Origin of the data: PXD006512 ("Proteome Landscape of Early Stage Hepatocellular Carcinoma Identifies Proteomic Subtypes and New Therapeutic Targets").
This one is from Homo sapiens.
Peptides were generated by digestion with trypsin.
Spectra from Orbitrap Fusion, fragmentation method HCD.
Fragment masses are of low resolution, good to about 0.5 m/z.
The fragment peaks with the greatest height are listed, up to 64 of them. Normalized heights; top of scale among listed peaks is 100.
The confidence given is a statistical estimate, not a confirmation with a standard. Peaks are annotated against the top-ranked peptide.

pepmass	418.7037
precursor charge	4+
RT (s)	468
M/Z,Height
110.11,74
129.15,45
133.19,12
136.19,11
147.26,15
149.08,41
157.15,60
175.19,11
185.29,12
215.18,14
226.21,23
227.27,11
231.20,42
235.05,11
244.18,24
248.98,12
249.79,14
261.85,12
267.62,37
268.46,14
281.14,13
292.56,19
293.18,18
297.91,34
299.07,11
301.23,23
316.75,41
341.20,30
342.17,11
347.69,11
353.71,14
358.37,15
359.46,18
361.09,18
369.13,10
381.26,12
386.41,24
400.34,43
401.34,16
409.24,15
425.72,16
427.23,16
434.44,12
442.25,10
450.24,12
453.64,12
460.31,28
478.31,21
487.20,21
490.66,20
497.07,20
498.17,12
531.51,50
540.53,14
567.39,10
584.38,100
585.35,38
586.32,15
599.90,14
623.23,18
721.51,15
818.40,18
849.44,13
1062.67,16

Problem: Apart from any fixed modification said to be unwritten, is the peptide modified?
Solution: Yes, the peptide is modified: carbamidomethylation on C4.

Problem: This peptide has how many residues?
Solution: 14 residues long.

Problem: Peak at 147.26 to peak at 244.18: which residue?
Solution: A gap of 96.92 fits proline (P), residue mass 97.05.

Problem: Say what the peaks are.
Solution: y1 +K at 147.26, y2 +P at 244.18, y3 +N at 358.37, y4 +E at 487.20, y5 +P at 584.38, y6 +H at 721.51, y7 +K at 849.44, y7(2+) at 425.72, y9(2+) +PD at 531.51, y10(2+) +H at 599.90, y10(3+) at 400.34, b2 +AL at 185.29, y1-18 at 129.15, y2-18 at 226.21, y3-17 at 341.20, y5-17 at 567.39, a2 at 157.15, imm(H) at 110.11, y5 M+1 at 585.35

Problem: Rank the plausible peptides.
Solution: {"ALEC(+57.02)HPDKHPENPK": "firm"}

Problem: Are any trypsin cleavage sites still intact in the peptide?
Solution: 1, namely after K8.

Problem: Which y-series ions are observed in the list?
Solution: y1, y2, y3, y4, y5, y6, y7, y9 and y10.

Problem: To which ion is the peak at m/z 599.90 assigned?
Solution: The signal at m/z 599.90 corresponds to y10(2+), namely the last 10 residues (HPDKHPENPK), charge 2+.

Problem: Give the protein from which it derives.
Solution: DnaJ homolog subfamily C member 12 (DNAJC12, Q9UKB3), residues 38 to 51.